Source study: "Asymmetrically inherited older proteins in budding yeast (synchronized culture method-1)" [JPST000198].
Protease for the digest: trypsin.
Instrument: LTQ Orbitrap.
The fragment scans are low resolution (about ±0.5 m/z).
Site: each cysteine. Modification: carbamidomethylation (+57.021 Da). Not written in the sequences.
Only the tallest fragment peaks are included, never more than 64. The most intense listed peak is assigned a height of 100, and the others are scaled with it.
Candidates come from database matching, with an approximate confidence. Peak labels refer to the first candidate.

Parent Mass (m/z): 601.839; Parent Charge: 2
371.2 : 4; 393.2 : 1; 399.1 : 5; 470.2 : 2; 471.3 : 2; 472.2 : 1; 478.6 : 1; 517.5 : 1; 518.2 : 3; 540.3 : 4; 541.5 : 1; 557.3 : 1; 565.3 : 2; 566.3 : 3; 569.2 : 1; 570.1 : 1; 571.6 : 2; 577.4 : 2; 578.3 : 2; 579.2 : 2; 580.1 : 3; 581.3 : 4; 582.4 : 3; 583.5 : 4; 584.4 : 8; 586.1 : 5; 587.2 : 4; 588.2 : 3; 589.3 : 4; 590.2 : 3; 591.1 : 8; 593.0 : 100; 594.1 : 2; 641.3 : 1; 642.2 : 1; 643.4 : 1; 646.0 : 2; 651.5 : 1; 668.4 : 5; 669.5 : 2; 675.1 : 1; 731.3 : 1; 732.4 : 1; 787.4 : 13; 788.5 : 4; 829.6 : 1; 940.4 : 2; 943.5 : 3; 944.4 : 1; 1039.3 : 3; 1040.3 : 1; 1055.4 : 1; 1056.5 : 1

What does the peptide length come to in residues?
Its length is 10 residues.

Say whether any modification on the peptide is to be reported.
None.

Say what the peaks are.
399.1 [b3-NH3] | 589.3 [a5] | 593.0 [precursor-H2O²⁺] | 787.4 [y7] | 788.5 [y7 M+1]

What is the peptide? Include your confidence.
MQRNSLVNIK
Probability correct: 95%
Other contenders: nothing close

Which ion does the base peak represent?
m/z 593.0 is precursor-H2O²⁺: the whole peptide after loss of water.